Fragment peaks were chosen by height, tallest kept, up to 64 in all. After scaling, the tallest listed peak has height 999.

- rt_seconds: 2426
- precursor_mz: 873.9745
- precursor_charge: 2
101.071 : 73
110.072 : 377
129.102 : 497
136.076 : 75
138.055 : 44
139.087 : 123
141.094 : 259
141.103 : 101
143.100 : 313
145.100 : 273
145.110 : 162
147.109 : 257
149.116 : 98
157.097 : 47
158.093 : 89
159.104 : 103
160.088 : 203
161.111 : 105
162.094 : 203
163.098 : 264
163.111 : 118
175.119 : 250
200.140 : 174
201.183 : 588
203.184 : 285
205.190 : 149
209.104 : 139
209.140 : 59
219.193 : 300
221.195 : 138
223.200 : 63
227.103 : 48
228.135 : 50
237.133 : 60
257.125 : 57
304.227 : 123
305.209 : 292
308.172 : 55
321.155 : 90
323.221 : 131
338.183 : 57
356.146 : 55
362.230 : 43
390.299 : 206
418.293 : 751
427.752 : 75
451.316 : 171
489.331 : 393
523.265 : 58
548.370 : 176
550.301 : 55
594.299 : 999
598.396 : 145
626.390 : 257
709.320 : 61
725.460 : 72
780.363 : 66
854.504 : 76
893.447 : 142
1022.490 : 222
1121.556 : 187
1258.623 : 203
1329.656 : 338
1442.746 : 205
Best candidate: [iTRAQ8plex]-IAHVELADAGQYR, 0.99
Mods: an iTRAQ 8-plex tag on the N-terminus | Mass error: -1.3 ppm | Share of listed intensity explained: 47% | Species: Homo sapiens | Observed mass: 1745.934 Da
Identified fragments: 101.071 imm Q, 110.072 imm H, 136.076 imm Y, 158.093 y1-NH3, 175.119 y1, 209.104 int(AH), 209.140 int(HV-CO), 237.133 int(HV), 257.125 int(AGQ), 308.172 int(AHV), 321.155 y2-NH3, 338.183 y2, 390.299 a1, 418.293 b1, 489.331 b2, 523.265 y4, 594.299 y5, 598.396 a3, 626.390 b3, 709.320 y6, 725.460 b4, 780.363 y7, 854.504 b5, 893.447 y8, 1022.490 y9, 1121.556 y10, 1258.623 y11, 1329.656 y12

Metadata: In terms of species, the sample is from Homo sapiens. Recorded for this sample: material: uterosacral ligament connective tissue. Proteins were cut into peptides with trypsin. MS instrument: Q Exactive.